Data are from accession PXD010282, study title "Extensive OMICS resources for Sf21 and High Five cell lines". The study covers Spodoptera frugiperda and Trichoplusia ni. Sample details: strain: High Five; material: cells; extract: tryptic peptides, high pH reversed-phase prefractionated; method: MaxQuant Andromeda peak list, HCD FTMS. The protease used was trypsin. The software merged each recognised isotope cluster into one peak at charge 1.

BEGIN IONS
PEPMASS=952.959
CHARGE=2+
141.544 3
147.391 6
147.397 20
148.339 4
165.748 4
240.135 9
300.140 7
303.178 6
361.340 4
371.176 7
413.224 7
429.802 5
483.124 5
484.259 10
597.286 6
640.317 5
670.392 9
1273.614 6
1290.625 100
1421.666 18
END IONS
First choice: APAMLMPHESTVAHEQR
ID confidence: 90%
Backbone bonds with an ion: 7 of 16
Explained peaks: y11 1290.625, y12 1421.666, b5 484.259, b3 240.135, b4 371.176, internal-PAM 300.140, internal-PAML 413.224, y10^2+ 597.286, y2 303.178, y5 640.317